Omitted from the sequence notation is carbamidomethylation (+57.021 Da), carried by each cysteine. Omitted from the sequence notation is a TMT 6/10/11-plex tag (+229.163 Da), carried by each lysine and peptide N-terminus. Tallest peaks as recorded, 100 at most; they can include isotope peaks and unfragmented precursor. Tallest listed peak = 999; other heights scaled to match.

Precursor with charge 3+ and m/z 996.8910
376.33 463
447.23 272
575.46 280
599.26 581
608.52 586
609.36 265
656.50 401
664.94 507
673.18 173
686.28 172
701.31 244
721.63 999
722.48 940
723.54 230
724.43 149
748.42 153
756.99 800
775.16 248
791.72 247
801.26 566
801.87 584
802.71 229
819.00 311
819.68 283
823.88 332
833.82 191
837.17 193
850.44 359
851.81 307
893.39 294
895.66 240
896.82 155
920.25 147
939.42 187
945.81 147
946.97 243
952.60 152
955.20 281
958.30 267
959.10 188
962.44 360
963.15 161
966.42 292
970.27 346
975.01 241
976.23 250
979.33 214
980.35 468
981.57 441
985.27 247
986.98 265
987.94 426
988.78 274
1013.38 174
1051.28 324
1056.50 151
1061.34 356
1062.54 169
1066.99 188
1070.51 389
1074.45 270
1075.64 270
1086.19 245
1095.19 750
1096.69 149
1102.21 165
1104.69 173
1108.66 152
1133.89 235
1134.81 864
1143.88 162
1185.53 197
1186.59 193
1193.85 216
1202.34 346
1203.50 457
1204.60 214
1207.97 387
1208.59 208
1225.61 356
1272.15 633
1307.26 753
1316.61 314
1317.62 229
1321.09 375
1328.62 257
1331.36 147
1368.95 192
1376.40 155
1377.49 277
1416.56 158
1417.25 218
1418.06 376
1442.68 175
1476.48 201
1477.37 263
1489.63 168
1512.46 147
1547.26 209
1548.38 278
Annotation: y1 (376.33), y2 (447.23), y3 (575.46), y5 (850.44), y7 (1074.45), y8 (1203.50), y9 (1316.61), b7²⁺ (608.52), b8²⁺ (664.94), b9²⁺ (721.63), b10²⁺ (756.99), b11²⁺ (837.17), b13²⁺ (958.30), b15²⁺ (1070.51), b17²⁺ (1207.97), b18²⁺ (1272.15), b19²⁺ (1307.26), b6-H2O (1096.69), y8 isotope (1204.60), y9 isotope (1317.62)
Matches:
#1 KVDGQQTIIACIESHQFQAK, 99%
Mods: only the fixed ones; Chemical formula: C123[13C]12H221N32[15N]3O38S; Calculated monoisotopic mass: 2987.6471 Da; Bond coverage: 11 of 19; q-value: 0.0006; Source protein: F-actin-capping protein subunit alpha-2 (Capza2, P47754); Residues the ladder does not order: K1-T7, S14-H15, Q16-F17

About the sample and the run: The study covers Homo sapiens and Mus musculus. Experimental condition: material: hippocampus; tmt channels: Ubqln2 knockout and wild type littermates mixed; method: TMT10-plex SPS-MS3, Orbitrap Fusion; fraction: 1. Digestion protease: trypsin. Which fragmentation method? CID. Fragment m/z values are accurate only to about 0.5.